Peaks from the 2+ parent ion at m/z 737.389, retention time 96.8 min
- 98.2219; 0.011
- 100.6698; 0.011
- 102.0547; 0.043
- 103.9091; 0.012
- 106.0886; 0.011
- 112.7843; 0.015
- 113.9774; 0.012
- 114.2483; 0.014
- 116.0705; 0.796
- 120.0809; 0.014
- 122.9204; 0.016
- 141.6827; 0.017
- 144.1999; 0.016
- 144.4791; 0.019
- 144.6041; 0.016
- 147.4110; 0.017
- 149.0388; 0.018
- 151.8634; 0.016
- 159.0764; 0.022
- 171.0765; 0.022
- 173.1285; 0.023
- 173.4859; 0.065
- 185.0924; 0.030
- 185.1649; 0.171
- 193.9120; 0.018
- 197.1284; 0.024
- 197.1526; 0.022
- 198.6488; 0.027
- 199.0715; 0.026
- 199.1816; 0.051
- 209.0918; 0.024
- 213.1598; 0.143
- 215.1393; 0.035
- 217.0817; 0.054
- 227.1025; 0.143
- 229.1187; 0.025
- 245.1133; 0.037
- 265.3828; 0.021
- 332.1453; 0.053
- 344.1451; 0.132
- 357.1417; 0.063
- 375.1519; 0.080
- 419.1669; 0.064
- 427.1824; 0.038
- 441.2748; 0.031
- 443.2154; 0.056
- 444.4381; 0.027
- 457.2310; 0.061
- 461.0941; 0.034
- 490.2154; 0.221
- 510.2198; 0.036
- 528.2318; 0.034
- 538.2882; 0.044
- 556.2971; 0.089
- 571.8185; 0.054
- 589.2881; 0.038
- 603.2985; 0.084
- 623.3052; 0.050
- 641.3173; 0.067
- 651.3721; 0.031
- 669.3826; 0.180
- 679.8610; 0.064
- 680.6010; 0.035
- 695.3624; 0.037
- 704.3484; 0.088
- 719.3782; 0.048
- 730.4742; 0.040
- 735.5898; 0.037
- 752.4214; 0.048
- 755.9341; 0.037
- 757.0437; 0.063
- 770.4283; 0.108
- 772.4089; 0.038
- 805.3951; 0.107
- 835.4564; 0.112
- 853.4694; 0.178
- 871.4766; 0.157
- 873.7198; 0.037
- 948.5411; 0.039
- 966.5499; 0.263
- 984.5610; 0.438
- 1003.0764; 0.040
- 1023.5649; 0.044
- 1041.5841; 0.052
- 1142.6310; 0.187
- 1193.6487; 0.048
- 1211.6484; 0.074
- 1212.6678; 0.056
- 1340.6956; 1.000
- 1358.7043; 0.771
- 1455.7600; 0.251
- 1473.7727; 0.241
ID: VLIDDLTTLGTSEP
Confidence in the match: 99%
Not ruled out: none found
Modified residues: none | Elemental formula: C64H108N14O25 | Bond coverage: 11 of 13 | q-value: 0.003 | Taxon: Homo sapiens | Precursor neutral mass: 1472.763 Da
Annotation: 116.0705 y1 | 245.1133 y2 | 332.1453 y3 | 490.2154 y5 | 603.2985 y6 | 704.3484 y7 | 805.3951 y8 | 213.1598 b2 | 441.2748 b4 | 556.2971 b5 | 669.3826 b6 | 770.4283 b7 | 871.4766 b8 | 984.5610 b9 | 1041.5841 b10 | 1142.6310 b11 | 1358.7043 b13 | 227.1025 y2-H2O | 538.2882 b5-H2O | 651.3721 b6-H2O | 752.4214 b7-H2O | 853.4694 b8-H2O | 966.5499 b9-H2O | 1023.5649 b10-H2O | 1211.6484 b12-H2O | 1340.6956 b13-H2O | 185.1649 a2 | 1473.7727 precursor | 159.0764 GT internal | 197.1284 LT-H2O internal | 199.0715 SE-H2O internal | 215.1393 LT internal | 217.0817 SE internal | 229.1187 ID internal | 344.1451 IDD internal | 375.1519 GTSE internal | 457.2310 LIDD internal | 102.0547 immonium E

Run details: The sample under study is from Homo sapiens. Conditions of this sample: run type: fraction series; strain: SK-N-MC expressing HLA-A*02:01; material: cells; health: Ewing sarcoma; treatment: untreated; extract: HLA class I peptides (bb7.2 immunoprecipitation); fraction: 7. Protease digestion: not performed. Spectra from Orbitrap Fusion.